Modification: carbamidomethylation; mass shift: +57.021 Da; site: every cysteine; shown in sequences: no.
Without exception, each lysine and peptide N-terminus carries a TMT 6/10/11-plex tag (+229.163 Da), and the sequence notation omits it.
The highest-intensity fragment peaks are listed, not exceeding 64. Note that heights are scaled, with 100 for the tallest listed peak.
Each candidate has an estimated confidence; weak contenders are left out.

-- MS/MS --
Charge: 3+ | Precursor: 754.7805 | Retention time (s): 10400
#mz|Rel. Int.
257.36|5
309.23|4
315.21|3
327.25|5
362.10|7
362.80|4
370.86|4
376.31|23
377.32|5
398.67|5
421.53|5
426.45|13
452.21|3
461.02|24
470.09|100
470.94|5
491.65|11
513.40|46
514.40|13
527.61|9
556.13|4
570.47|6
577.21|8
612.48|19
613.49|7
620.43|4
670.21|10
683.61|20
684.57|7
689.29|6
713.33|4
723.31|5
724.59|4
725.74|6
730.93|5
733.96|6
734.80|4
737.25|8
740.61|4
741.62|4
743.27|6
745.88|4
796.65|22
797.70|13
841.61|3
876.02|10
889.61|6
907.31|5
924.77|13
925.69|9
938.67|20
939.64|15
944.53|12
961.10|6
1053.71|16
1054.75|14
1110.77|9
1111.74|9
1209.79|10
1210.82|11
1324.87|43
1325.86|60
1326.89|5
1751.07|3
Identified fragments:
y1 +K 376.31
y2 +H 513.40
y2^2 257.36
y3 +V 612.48
y4 +Q 740.61
y4^2 370.86
y5 +T 841.61
y5^2 421.53
y6 +P 938.67
y6^2 470.09
y7 +D 1053.71
y8^2 +V 577.21
y10^2 +GE 670.21
y11^2 +Q 733.96
b3 +ILN 570.47
b4 +I 683.61
b5 +I 796.65
b6 +Q 924.77
b7^2 +G 491.65
b8 +E 1110.77
b8^2 556.13
b9 +V 1209.79
b10 +D 1324.87
y7^2 or y12^3 527.61
y1 M+1 377.32
y2 M+1 514.40
y3 M+1 613.49
b4 M+1 684.57
b5 M+1 797.70
b6 M+1 925.69
y6 M+1 939.64
Putative peptide: ILNIIQGEVDPTQVHK
Confidence: 99%
PTMs: only the fixed ones
Formula: C96[13C]8H174N24[15N]2O29
Error: +2.1 ppm
Share of listed intensity explained: 64%
Backbone bonds with an ion: 13 of 15
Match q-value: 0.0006

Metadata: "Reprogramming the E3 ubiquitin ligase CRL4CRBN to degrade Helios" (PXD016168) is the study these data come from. The sample was sourced from Homo sapiens. Experimental condition: run type: fraction series; strain: Jurkat; material: cells; health: T-cell acute lymphoblastic leukemia cell line; time: 4 hours; tmt channels: vehicle (DMSO) x3, ALV1 1 µM, ALV2 1 µM; fraction: 20. Peptides were generated by digestion with trypsin. The peptide ions were fragmented by CID; the mass spectrometer was Orbitrap Fusion Lumos. Fragments were measured at unit resolution, so match them within 0.5 m/z.